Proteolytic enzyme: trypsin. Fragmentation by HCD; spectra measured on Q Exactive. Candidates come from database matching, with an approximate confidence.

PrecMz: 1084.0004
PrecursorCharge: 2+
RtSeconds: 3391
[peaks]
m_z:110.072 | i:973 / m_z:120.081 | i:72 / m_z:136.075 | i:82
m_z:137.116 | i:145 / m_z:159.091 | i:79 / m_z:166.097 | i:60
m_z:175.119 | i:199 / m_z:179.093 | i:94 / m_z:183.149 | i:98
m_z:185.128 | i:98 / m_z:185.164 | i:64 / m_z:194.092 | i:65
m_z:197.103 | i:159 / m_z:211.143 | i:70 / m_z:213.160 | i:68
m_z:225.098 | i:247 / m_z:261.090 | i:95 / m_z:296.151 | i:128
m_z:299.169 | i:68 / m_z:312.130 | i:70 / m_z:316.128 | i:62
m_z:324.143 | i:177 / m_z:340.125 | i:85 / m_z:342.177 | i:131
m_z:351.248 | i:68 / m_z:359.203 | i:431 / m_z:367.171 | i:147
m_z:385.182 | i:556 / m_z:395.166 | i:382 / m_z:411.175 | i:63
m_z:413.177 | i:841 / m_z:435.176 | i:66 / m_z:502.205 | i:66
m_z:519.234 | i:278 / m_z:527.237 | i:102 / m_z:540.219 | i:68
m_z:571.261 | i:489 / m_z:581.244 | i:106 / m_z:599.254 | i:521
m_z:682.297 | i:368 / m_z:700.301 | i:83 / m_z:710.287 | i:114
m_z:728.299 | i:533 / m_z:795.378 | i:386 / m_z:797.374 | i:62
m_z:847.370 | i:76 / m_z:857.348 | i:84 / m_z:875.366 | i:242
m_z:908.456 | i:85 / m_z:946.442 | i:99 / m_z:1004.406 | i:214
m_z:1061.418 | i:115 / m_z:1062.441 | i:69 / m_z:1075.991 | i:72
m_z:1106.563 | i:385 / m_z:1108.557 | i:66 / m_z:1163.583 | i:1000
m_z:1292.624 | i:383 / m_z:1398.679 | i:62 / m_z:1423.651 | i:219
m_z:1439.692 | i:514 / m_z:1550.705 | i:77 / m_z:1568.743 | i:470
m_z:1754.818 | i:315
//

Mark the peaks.
175.119: y(1) +R
359.203: y(3) +PS
519.234: y(4) +C[Carbamidomethyl]
682.297: y(5) +Y
795.378: y(6) +I
908.456: y(7) +I
1106.563: y(9) +PT
1163.583: y(10) +G
1292.624: y(11) +E
1439.692: y(12) +F
1568.743: y(13) +E
1754.818: y(14) +W
946.442: y(15) 2+ +H
413.177: b(4)
599.254: b(5) +W
728.299: b(6) +E
875.366: b(7) +F
1004.406: b(8) +E
1061.418: b(9) +G
342.177: y(3)-NH3
502.205: y(4)-NH3
395.166: b(4)-H2O
581.244: b(5)-H2O
710.287: b(6)-H2O
857.348: b(7)-H2O
385.182: a(4)
571.261: a(5)
700.301: a(6)
847.370: a(7)
197.103: SH-CO internal
225.098: SH internal
296.151: HW-CO internal
312.130: SSH internal
316.128: WE internal
324.143: HW internal
411.175: SHW internal
540.219: SHWE internal
110.072: imm H
120.081: imm F
136.075: imm Y
159.091: imm W

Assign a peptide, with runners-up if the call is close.
1. TSSHWEFEGPTIIYC[Carbamidomethyl]PSR (prob. 99%)

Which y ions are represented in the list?
y1, y3, y4, y5, y6, y7, y9, y10, y11, y12, y13, y14 and y15.